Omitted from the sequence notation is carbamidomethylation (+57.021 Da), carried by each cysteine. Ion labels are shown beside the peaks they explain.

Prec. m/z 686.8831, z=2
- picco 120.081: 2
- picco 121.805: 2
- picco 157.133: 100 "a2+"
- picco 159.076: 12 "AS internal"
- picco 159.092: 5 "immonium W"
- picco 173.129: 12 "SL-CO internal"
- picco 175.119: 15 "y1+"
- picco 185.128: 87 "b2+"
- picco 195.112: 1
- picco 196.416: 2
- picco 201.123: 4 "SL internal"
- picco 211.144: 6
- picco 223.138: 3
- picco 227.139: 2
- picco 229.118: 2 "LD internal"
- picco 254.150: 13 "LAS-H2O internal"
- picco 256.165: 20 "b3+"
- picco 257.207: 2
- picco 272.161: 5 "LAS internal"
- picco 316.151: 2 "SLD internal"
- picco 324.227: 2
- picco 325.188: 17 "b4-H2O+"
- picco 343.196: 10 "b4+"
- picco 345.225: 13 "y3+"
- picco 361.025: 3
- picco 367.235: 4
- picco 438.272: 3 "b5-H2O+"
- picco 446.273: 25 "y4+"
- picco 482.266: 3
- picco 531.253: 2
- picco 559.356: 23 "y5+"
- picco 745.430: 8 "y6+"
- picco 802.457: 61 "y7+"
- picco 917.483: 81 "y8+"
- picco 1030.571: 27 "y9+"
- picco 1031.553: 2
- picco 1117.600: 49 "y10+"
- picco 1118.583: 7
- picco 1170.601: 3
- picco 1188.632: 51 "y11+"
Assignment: ALASLDGWITGLR
P(correct): 99%
Other candidates: nothing close
Modifications: none
Molecular formula: C62H101N17O18
Theoretical neutral mass: 1371.7510 Da
Share of listed intensity explained: 94%
Backbone bonds with an ion: 10 of 12
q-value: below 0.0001
Protein: Adenosine 5'-phosphosulfate reductase (NVIE_012560, A0A060HFV9)
Residues: 135-147
Protein's organism: Nitrososphaera viennensis
Observed mass: 1371.752 Da
Stretches of unproven order: A1-L2, G11-L12

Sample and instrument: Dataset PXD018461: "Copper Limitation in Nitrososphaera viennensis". The specimen is from Nitrososphaera viennensis EN76. Recorded for this sample: strain: EN76; material: cells; treatment: copper limitation (TETA chelator); time: 13 days; extract: TRIzol protein extract. The digest was prepared with trypsin. The spectra were recorded on Q Exactive Plus. Processing: isotope clusters collapsed and converted to charge 1; other peaks left as measured.